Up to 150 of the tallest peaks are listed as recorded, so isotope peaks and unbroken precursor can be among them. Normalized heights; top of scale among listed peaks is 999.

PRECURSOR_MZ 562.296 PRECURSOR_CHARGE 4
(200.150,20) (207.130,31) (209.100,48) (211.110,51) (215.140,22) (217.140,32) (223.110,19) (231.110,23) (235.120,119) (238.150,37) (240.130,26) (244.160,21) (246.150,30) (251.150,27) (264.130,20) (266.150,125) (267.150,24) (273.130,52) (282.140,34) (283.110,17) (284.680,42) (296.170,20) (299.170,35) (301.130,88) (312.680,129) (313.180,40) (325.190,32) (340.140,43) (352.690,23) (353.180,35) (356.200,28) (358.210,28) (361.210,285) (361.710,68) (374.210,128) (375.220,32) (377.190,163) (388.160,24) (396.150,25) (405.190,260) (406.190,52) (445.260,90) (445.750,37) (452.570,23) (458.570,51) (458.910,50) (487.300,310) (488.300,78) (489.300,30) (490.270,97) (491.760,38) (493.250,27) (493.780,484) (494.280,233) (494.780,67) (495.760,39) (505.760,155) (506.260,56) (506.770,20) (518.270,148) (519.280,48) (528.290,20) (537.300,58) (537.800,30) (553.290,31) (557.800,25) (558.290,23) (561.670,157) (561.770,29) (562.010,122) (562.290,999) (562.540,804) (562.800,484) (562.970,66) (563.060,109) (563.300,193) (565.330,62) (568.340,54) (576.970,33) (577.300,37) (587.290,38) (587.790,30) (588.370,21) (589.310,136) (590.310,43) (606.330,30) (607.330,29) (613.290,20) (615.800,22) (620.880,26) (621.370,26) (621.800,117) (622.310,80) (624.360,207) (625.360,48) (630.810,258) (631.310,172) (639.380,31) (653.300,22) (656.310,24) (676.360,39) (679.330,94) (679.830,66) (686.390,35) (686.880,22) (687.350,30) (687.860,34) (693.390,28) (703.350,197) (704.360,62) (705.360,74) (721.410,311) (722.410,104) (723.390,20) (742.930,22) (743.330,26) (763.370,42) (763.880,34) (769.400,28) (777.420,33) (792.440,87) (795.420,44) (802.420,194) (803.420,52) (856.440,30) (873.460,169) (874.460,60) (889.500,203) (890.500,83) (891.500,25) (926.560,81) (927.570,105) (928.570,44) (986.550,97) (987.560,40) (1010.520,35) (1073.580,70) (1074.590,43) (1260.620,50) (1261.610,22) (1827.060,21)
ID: LN(-17.03)GHLANVAHYSPPAPHLQAR
How sure: 0.70
Precursor neutral mass: 2245.155 Da
Annotated peaks:
b2: 211.110
int PH: 235.120
a3: 240.130
int HL: 251.150
int PPA: 266.150
int LAN: 299.170
int HY: 301.130
y5(2+): 312.680
y5(2+) isotope: 313.180
y6-NH3(2+): 352.690
int SPPA: 353.180
y6(2+): 361.210
y6(2+) isotope: 361.710
y3: 374.210
a4: 377.190
b4-NH3: 388.160
b4: 405.190
b4 isotope: 406.190
y8(2+): 445.260
y12(3+): 458.570
y4: 487.300
y4 isotope: 488.300
y4 2nd isotope: 489.300
y9(2+): 493.780
y9(2+) isotope: 494.280
y9(2+) 2nd isotope: 494.780
b10(2+): 505.760
b10(2+) isotope: 506.260
b5: 518.270
y10-H2O(2+): 528.290
y10(2+): 537.300
y10(2+) isotope: 537.800
y15(3+): 553.290
prec-H2O(4+): 557.800
y16(3+): 576.970
y16(3+) isotope: 577.300
b11(2+): 587.290
b11(2+) isotope: 587.790
b6: 589.310
b6 isotope: 590.310
b12-H2O(2+): 621.800
y5: 624.360
y5 isotope: 625.360
b12(2+): 630.810
b12(2+) isotope: 631.310
b13(2+): 679.330
b13(2+) isotope: 679.830
y12(2+): 687.350
b7: 703.350
y6: 721.410
y6 isotope: 722.410
b15(2+): 763.370
y7: 792.440
b8: 802.420
b8 isotope: 803.420
b9-NH3: 856.440
b9: 873.460
b9 isotope: 874.460
y8: 889.500
y8 isotope: 890.500
y8 2nd isotope: 891.500
y9: 986.550
y9 isotope: 987.560
b10: 1010.520
y10: 1073.580
y10 isotope: 1074.590
b12: 1260.620

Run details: Source organism: Rattus norvegicus. The protein sample was treated with trypsin for digestion. Instrument for these spectra: Q Exactive HF-X.